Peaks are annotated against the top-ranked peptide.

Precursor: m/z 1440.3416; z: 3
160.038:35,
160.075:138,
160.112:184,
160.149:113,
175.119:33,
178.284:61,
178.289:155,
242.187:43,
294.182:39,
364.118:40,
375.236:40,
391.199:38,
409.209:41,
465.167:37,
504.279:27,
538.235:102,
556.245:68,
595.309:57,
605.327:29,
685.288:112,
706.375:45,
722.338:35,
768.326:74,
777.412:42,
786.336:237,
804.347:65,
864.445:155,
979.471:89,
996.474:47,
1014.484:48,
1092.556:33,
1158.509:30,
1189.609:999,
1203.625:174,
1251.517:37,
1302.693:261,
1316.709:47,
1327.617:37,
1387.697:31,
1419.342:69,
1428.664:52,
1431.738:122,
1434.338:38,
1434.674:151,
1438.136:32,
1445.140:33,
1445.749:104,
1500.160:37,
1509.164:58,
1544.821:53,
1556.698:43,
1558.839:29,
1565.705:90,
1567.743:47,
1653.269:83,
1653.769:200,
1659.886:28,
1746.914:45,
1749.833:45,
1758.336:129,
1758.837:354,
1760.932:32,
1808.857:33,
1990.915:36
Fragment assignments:
175.119	y1
375.236	y3
504.279	y4
605.327	y5
706.375	y6
777.412	y7
864.445	y8
979.471	y9
1092.556	y10
1189.609	y11
595.309	y11++
1302.693	y12
1445.749	y13
1558.839	y14
1659.886	y15
1760.932	y16
1387.697	y25++
1653.269	y30++
1758.336	y32++
1808.857	y33++
804.347	b7
1014.484	b9
1509.164	b27++
1565.705	b28++
1749.833	y32-NH3++
409.209	b4-H2O
556.245	b5-H2O
685.288	b6-H2O
786.336	b7-H2O
996.474	b9-H2O
1500.160	b27-H2O++
1556.698	b28-H2O++
1434.338	prec-H2O+++
1434.674	prec-NH3+++
364.118	int SM(ox)E
465.167	int SM(ox)ET
1653.769	y30++ isotope
1758.837	y32++ isotope
Sequence: EPISM(ox)ETPIGDDEDSHLGDFIEDTTLE(me)LPLDSATTESLR, 0.40; EPISM(ox)ETPIGDDEDSHLGDFIE(me)DTTLELPLDSATTESLR, 0.15; EPISM(ox)ETPIGDDEDSHLGD(me)FIEDTTLELPLDSATTESLR, 0.05; EPISM(ox)ETPIGDDEDSHLGDFIED(me)TTLELPLDSATTESLR, 0.05
Too few site-determining ions to place the modification firmly.
Precursor neutral mass: 4318.003 Da

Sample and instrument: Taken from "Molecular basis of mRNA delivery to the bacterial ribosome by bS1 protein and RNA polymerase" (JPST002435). Sample origin: Escherichia coli. Sample conditions: fraction: peptide SEC fraction 5. The sample was digested using trypsin. MS2 spectra: HCD, acquired on Orbitrap Fusion Lumos.